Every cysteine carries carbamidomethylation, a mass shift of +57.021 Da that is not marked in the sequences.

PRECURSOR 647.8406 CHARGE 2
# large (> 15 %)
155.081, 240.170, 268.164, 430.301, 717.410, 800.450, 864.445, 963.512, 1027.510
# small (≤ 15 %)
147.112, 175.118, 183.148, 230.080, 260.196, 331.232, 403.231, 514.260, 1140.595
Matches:
1. GPIYM[Oxidation]ATDVALK [99%]
Molecular formula: C58H95N13O18S | Precursor mass error: +2.1 ppm | Measured neutral mass: 1293.667 Da
Assignments:
147.112,y1+
155.081,b2+
240.170,a3+
260.196,y2+
268.164,b3+
331.232,y3+
430.301,y4+
514.260,y9++
717.410,y7+
800.450,y8-CH4SO+
864.445,y8+
963.512,y9-CH4SO+
1027.510,y9+
1140.595,y10+

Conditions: Proteolysis: trypsin. For these measurements the instrument was Q Exactive.